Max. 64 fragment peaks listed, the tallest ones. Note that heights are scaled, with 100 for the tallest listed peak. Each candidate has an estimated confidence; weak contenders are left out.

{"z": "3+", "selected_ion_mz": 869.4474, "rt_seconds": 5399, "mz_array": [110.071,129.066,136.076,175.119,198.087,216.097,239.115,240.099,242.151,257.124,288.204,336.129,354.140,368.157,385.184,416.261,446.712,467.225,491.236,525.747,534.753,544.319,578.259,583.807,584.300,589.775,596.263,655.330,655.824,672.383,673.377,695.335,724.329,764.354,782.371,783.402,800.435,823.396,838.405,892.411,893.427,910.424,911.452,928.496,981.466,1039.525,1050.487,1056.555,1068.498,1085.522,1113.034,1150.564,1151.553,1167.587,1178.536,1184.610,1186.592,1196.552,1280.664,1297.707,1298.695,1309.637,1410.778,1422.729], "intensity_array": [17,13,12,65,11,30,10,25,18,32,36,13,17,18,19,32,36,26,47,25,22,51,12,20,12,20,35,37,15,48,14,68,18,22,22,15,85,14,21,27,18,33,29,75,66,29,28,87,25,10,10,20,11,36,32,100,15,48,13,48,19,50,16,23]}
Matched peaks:
175.119: y(1)
288.204: y(2)
416.261: y(3)
544.319: y(4)
672.383: y(5)
800.435: y(6)
928.496: y(7)
1056.555: y(8)
1184.610: y(9)
1297.707: y(10)
1410.778: y(11)
354.140: b(3)
467.225: b(4)
596.263: b(5)
695.335: b(6)
782.371: b(7)
910.424: b(8)
981.466: b(9)
491.236: b(9)(2+)
1068.498: b(10)
534.753: b(10)(2+)
1196.552: b(11)
1309.637: b(12)
655.330: b(12)(2+)
1422.729: b(13)
783.402: y(6)-17
1039.525: y(8)-17
1167.587: y(9)-17
584.300: y(9)-17(2+)
1280.664: y(10)-17
336.129: b(3)-18
578.259: b(5)-18
764.354: b(7)-18
892.411: b(8)-18
446.712: b(8)-18(2+)
1050.487: b(10)-18
525.747: b(10)-18(2+)
1178.536: b(11)-18
589.775: b(11)-18(2+)
1151.553: b(20)-17(2+)
198.087: int SQ-18
216.097: int SQ
242.151: int QL
257.124: int QQ
385.184: int QQQ
110.071: imm H
Candidate sequences:
* (ac)-SSHLEVSQASQLLQQQQQQQLR (prob. 0.65)
* something else (prob. 0.35)
Observed mass: 2605.320 Da

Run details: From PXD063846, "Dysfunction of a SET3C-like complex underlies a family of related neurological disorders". The sample was prepared from Mus musculus. Conditions of this sample: strain: Flp-In T-REx 293; material: cells; genotype: TBLR1 knockout; treatment: bait: wild-type TBLR1-mCherry. Digest: trypsin. The fragmentation method was HCD.